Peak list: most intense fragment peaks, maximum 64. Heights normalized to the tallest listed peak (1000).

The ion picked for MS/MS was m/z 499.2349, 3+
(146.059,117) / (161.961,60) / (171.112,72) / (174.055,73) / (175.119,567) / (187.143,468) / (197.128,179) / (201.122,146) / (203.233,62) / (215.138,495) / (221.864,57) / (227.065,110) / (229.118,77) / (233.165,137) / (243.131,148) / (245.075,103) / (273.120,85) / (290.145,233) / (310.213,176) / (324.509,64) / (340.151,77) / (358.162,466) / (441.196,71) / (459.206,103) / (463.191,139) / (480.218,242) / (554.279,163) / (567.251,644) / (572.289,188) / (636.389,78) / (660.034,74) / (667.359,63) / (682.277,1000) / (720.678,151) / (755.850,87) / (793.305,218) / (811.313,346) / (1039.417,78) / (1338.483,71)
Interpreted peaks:
| m/z | ion |
|---|---|
| 175.119 | y1 +R |
| 290.145 | y2 +D |
| 480.218 | y3 +W(+3.99) |
| 567.251 | y4 +S |
| 682.277 | y5 +D |
| 811.313 | y6 +E |
| 215.138 | b2 +LT |
| 572.289 | b5 +LED |
| 273.120 | y2-NH3 |
| 463.191 | y3-NH3 |
| 793.305 | y6-H2O |
| 197.128 | b2-H2O |
| 310.213 | b3-H2O |
| 554.279 | b5-H2O |
| 667.359 | b6-H2O |
| 187.143 | a2 |
| 201.122 | internal DL-CO |
| 227.065 | internal ED-H2O |
| 229.118 | internal DL |
| 243.131 | internal LE |
| 245.075 | internal ED |
| 340.151 | internal LED-H2O |
| 358.162 | internal LED |
| 459.206 | internal TLED |
Rank 1: LTLEDLEDSW(+3.99)DR
Reliability: 0.90
Elemental formula: C63H98N16O26
Mass error: -0.6 ppm
Intensity explained: 84%
Bond coverage: 8 of 11
Protein's organism: Homo sapiens

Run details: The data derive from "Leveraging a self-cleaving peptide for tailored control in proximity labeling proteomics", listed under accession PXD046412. The sample under study is from Homo sapiens. The study tests a T2A self-cleaving peptide and a non-cleavable mutant as matched controls for TurboID proximity labeling, so that the protein of interest is present in both experimental and control setups. It is applied to find interactors of the glucocorticoid receptor and the SARS-CoV-2 nucleocapsid and NSP7 proteins in doxycycline-inducible human cells. Recorded for this sample: material: cells; extract: streptavidin pull-down of biotinylated proteins. The sample was digested using trypsin. MS used: Q Exactive HF. These are deconvoluted peaks, so an ion of higher charge, the precursor included, can appear at its 1+ m/z.